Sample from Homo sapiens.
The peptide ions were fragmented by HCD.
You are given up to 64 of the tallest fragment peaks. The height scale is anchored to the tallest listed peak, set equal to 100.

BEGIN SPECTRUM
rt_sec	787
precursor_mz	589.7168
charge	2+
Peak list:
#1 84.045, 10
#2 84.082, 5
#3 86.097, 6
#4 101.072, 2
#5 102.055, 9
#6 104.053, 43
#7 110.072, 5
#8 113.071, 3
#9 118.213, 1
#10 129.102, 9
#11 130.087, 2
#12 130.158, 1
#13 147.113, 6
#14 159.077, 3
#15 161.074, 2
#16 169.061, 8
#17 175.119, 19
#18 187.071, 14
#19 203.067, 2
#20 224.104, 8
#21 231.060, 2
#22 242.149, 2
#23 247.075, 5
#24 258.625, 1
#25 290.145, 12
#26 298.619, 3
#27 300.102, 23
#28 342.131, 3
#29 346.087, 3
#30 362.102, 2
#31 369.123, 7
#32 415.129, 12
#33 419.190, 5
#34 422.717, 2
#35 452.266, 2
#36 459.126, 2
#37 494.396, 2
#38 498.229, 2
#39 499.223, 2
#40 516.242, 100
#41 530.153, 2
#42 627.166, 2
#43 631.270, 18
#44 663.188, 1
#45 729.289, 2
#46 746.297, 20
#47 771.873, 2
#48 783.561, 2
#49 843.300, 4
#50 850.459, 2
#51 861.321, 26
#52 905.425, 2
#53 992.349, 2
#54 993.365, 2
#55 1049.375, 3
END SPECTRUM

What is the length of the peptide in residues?
Number of residues: 10.

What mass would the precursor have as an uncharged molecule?
Take the m/z, subtract 1.00728, multiply what remains by 2, and you get 1177.419 Da.

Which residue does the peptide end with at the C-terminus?
Arginine, symbol R.

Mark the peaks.
84.045 imm. E-H2O; 102.055 a1; 104.053 imm. M; 159.077 a2; 169.061 b2-H2O; 175.119 y1; 187.071 b2; 203.067 internal DD-CO; 231.060 internal DD; 247.075 internal MD; 290.145 y2; 300.102 b3-H2O; 342.131 internal DPE; 346.087 internal DDD; 362.102 internal MDD; 415.129 b4-H2O; 419.190 y3; 498.229 y4-H2O; 499.223 y4-NH3; 516.242 y4; 530.153 b5-H2O; 631.270 y5; 663.188 b6; 746.297 y6; 843.300 y7-H2O; 861.321 y7; 992.349 y8; 1049.375 y9

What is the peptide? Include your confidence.
EGMDDDPEDR
Estimated probability: 0.99

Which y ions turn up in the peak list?
y1, y2, y3, y4, y5, y6, y7, y8 and y9.

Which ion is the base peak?
The m/z 516.242 peak is y4, meaning the last 4 residues (PEDR), charge 1+.

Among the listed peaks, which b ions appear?
b2 and b6.

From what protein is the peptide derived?
Tight junction protein 2 (TJP2, Q9UDY2), residues 891 to 900.